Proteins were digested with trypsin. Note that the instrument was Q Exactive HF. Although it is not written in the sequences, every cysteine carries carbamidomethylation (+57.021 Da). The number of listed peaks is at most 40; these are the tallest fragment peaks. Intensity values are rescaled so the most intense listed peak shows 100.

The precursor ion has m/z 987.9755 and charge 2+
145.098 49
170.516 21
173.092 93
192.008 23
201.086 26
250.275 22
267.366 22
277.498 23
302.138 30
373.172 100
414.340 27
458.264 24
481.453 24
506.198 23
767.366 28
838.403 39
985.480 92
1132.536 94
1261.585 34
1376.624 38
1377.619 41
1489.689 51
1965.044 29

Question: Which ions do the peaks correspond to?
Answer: 767.366: y7, 838.403: y8 +A, 985.480: y9 +F, 1132.536: y10 +F, 1261.585: y11 +E, 1376.624: y12 +D, 1489.689: y13 +L, 173.092: b2 +TA, 302.138: b3 +E, 373.172: b4 +A, 145.098: a2, 201.086: int AE, 1377.619: y12 13C

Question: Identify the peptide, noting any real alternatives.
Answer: TAEAILDEFFATTFEGGR
Match probability: 0.99
Lower-ranked matches: none

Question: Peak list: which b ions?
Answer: b2, b3 and b4.